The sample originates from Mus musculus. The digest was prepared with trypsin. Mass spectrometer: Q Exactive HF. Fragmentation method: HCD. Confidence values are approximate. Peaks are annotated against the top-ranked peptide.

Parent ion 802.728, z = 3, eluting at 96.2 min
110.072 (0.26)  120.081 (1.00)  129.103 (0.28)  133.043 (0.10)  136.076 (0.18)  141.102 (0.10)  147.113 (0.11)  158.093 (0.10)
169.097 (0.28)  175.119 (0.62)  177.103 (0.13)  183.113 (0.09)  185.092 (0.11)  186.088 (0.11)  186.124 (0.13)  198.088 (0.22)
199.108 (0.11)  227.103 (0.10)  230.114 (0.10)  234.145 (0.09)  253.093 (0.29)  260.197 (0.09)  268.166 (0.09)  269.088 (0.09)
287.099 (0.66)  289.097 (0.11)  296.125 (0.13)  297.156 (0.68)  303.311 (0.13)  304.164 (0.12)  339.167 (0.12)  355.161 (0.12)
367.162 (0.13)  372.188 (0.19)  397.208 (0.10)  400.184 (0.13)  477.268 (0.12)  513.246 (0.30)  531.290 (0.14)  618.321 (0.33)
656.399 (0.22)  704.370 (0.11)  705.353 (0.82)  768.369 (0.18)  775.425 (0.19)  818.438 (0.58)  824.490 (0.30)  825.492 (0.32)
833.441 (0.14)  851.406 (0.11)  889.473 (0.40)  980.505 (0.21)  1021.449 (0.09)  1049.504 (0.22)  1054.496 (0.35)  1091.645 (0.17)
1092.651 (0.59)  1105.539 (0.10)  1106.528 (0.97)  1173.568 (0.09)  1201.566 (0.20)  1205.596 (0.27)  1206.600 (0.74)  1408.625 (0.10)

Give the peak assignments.
| m/z | ion |
|---|---|
| 175.119 | y1 |
| 304.164 | y2 |
| 531.290 | y4 |
| 618.321 | y5 |
| 705.353 | y6 |
| 818.438 | y7 |
| 889.473 | y8 |
| 1049.504 | y9 |
| 1106.528 | y10 |
| 1205.596 | y11 |
| 513.246 | b4 |
| 768.369 | b7 |
| 1054.496 | b10 |
| 1201.566 | b11 |
| 851.406 | b16²⁺ |
| 158.093 | y1-NH3 |
| 1173.568 | a11 |
| 185.092 | internal-PS |
| 186.088 | internal-QG |
| 230.114 | internal-TQ |
| 253.093 | internal-HD |
| 289.097 | internal-GC(cam)A |
| 110.072 | immonium H |
| 120.081 | immonium F |
| 133.043 | immonium C(cam) |

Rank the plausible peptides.
FLHDPSATQGFVGC(cam)ALSSNIQ(deam)R
Reliability: probable, 85%
Could also be: FLHDPSATQGFVGC(cam)ALSSN(deam)IQR (outside chance, 15%)

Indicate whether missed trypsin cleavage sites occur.
No missed cleavages.

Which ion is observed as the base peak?
The ion immonium F accounts for m/z 120.081: the immonium ion of phenylalanine.

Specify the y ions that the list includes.
y1, y2, y4, y5, y6, y7, y8, y9, y10 and y11.

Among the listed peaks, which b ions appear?
b4, b7, b10, b11 and b16.